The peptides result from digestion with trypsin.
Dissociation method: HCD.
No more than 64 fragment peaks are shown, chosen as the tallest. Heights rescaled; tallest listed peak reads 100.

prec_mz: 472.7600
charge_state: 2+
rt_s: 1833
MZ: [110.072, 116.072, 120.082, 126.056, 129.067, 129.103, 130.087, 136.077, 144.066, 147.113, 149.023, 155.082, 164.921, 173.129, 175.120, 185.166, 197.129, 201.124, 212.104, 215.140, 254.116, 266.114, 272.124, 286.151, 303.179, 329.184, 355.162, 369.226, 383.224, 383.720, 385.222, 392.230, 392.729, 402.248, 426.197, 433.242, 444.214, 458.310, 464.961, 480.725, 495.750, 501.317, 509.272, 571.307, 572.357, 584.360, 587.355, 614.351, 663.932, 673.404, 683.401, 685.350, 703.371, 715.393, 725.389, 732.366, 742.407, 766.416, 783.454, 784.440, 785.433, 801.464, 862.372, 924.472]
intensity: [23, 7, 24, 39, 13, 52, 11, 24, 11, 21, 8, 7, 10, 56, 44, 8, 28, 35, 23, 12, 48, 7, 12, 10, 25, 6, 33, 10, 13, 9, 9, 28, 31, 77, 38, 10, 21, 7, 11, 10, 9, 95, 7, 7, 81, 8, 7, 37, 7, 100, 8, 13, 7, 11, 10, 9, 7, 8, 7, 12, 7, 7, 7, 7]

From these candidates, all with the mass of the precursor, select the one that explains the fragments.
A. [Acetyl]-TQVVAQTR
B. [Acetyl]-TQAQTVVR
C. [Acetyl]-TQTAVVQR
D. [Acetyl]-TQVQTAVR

Option C, [Acetyl]-TQTAVVQR.

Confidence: fairly high
Fragment matches: a1 = 116.072; b1 = 144.066; y1 = 175.120; b2-H2O = 254.116; b2 = 272.124; y2-NH3 = 286.151; y2 = 303.179; b3-H2O = 355.162; y3-NH3 = 385.222; y7-H2O 2+ = 392.230; y3 = 402.248; b4-H2O = 426.197; b4 = 444.214; y4 = 501.317; y5 = 572.357; y6 = 673.404; y7-H2O = 783.454; y7-NH3 = 784.440; y7 = 801.464